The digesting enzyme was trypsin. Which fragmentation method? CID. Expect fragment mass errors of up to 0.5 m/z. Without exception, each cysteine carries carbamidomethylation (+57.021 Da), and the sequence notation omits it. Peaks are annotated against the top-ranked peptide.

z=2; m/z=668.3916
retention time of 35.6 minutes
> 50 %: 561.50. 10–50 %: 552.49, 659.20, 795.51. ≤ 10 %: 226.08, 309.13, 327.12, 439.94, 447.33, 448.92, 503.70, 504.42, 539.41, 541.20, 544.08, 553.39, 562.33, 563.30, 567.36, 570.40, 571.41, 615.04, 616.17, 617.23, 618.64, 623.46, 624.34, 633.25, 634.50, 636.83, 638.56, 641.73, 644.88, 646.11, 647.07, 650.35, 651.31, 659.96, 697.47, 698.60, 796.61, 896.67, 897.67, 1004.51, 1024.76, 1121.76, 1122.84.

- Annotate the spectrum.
  y5 (570.40); y7 +PK (795.51); y8 +T (896.67); y10 +PQ (1121.76); y10^2+ (561.50); b5 (541.20); y8-H2O^2+ (439.94); y5-H2O or y10-H2O^2+ (552.49); parent-H2O^2+ (659.20); y5 iso1 (571.41); y7 iso1 (796.61); y8 iso1 (897.67); y10 iso1 (1122.84)

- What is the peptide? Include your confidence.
  TLPQTPKPGLQR
Certainty: very high
Lower-ranked matches: none found

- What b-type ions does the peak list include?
  b5.